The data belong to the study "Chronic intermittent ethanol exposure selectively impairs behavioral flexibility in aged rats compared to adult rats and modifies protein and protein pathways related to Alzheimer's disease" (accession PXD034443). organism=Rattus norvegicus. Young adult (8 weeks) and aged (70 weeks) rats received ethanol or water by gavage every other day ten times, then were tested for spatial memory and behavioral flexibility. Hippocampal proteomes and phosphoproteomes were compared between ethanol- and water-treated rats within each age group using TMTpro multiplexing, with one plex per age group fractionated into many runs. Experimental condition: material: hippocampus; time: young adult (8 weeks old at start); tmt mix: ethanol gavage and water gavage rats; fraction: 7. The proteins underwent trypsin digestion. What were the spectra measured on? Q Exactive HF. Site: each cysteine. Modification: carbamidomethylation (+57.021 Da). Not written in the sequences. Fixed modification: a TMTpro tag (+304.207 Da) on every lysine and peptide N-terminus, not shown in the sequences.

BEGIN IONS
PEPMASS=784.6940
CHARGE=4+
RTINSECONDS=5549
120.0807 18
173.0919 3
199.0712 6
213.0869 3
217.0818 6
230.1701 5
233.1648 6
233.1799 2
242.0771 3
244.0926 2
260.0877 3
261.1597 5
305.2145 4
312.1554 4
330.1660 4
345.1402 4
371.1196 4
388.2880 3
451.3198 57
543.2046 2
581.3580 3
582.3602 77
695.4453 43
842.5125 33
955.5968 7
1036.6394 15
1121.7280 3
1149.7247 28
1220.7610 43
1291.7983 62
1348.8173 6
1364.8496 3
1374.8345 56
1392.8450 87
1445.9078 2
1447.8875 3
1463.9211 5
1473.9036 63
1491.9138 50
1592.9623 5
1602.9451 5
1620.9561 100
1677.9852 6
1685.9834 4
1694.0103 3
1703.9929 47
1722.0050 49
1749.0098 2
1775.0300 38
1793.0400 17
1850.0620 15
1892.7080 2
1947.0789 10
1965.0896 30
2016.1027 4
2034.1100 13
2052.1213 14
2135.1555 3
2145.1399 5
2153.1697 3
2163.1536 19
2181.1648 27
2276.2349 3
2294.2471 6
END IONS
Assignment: KNGQLAATVETAGDSELFLMK (0.99)
Modified residues: only the fixed ones | Monoisotopic mass: 3134.7467 Da | Precursor mass error: +0.1 ppm | Explained intensity: 95% | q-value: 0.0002 | Neutral mass: 3134.747 Da
Fragment matches:
120.0807	immonium F
173.0919	AT internal
199.0712	SE-H2O internal
217.0818	SE internal
233.1648	LF-CO internal
242.0771	GDS-H2O internal
244.0926	AGD internal
260.0877	GDS internal
261.1597	LF internal
305.2145	tag ion
312.1554	TVE-H2O internal
330.1660	TVE internal
345.1402	TAGD internal
451.3198	y1
582.3602	y2
695.4453	y3
842.5125	y4
955.5968	y5
1036.6394	b4
1121.7280	a5
1149.7247	b5
1220.7610	b6
1291.7983	b7
1364.8496	a8
1374.8345	b8-H2O
1392.8450	b8
1463.9211	a9
1473.9036	b9-H2O
1491.9138	b9
1592.9623	a10
1602.9451	b10-H2O
1620.9561	b10
1694.0103	a11
1703.9929	b11-H2O
1722.0050	b11
1775.0300	b12-H2O
1793.0400	b12
1850.0620	b13
1947.0789	b14-H2O
1965.0896	b14
2034.1100	b15-H2O
2052.1213	b15
2153.1697	a16
2163.1536	b16-H2O
2181.1648	b16
2276.2349	b17-H2O
2294.2471	b17